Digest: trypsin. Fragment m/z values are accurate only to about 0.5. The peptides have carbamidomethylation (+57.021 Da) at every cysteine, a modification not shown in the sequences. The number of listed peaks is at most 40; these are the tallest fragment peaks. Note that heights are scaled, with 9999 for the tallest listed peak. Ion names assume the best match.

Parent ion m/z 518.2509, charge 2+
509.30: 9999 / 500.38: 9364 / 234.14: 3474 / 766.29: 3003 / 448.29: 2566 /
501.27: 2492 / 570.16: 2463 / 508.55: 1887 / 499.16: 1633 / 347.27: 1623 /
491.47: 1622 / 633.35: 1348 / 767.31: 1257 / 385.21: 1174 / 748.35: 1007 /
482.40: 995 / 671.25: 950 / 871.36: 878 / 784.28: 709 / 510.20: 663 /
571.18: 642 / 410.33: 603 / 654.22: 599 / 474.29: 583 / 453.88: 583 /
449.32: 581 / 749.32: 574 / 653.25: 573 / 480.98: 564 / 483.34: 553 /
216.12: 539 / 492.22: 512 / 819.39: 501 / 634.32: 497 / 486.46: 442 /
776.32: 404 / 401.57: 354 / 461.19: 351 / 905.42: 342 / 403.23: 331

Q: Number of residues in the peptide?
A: Length: 10 residues.

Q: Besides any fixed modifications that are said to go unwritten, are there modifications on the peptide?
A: No modifications to list.

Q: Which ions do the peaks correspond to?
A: y(2)+ +SK at 234.14; y(3)+ +I at 347.27; y(4)+ +T at 448.29; y(6)+ +NA at 633.35; y(7)+ +D at 748.35; y(8)+ +A at 819.39; y(8)++ at 410.33; y(9)++ +S at 453.88; b(4)+ at 403.23; y(2)-H2O+ at 216.12; b(4)-H2O+ at 385.21; b(5)-H2O+ at 499.16; b(6)-H2O+ at 570.16; b(7)-H2O+ at 671.25; b(8)-H2O+ at 784.28; b(9)-H2O+ at 871.36; precursor-H2O++ at 509.30; y(4)+ isotope at 449.32; y(6)+ isotope at 634.32; y(7)+ isotope at 749.32

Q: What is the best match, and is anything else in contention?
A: ESADNATISK - high

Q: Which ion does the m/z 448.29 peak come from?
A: What appears at m/z 448.29 is y(4)+, namely the last 4 residues (TISK), charge 1+.

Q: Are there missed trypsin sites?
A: No missed cleavages.